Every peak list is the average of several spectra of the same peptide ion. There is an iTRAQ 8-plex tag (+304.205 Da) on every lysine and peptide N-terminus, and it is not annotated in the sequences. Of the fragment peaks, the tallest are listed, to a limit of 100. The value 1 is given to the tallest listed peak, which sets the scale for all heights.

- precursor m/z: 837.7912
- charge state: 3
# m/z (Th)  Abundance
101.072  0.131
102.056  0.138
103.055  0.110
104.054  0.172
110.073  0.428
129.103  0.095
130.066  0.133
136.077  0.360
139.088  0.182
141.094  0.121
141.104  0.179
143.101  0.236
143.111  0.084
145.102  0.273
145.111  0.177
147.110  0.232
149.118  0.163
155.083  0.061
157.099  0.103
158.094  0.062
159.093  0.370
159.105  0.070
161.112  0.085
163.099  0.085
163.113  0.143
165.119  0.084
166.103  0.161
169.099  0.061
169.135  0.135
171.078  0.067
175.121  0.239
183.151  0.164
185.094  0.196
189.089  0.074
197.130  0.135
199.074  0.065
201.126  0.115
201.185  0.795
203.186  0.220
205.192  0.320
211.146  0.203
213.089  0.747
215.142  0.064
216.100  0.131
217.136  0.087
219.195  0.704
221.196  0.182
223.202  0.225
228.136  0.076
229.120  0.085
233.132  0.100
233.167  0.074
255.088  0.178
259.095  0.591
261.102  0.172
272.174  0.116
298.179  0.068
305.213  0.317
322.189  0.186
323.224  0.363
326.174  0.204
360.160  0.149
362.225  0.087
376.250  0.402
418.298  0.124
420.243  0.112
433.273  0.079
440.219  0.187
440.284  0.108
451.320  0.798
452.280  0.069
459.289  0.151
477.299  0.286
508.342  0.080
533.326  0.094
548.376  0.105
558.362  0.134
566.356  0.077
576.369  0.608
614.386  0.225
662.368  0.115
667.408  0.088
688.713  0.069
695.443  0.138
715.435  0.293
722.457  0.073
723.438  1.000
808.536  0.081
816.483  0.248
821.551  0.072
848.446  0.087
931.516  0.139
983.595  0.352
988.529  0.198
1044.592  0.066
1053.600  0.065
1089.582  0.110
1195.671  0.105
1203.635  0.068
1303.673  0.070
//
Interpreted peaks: 451.320 is y1 +K | 614.386 is y2 +Y | 715.435 is y3 +T | 816.483 is y4 +T | 931.516 is y5 +N(deam) | 988.529 is y6 +G | 1089.582 is y7 +T | 1203.635 is y8 +N | 376.250 is b1 +A | 477.299 is b2 +T | 576.369 is b3 +V | 723.438 is b4 +F | 983.595 is b6 +IF | 1195.671 is b8 +PD | 459.289 is b2-H2O | 558.362 is b3-H2O | 548.376 is a3 | 695.443 is a4 | 326.174 is int PDL | 360.160 is int FPD | 440.219 is int PDLN | 136.077 is Imm-Y | 305.213 is tag ion
Candidate: ATVFIFPDLNTGN(deam)TTYK
Match confidence: almost certain
Competing matches: none found
Molecular formula: C102[13C]14H179N25[15N]2O34 | Cleavages seen: 14 of 16 | Source protein: Phosphate acetyltransferase (pta, P0A9M8) | Residues: 649-665 | Species: Escherichia coli | Order taken from the database: I5-F6, P7-D8

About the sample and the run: The sample is from Escherichia coli. Acquired with HCD fragmentation.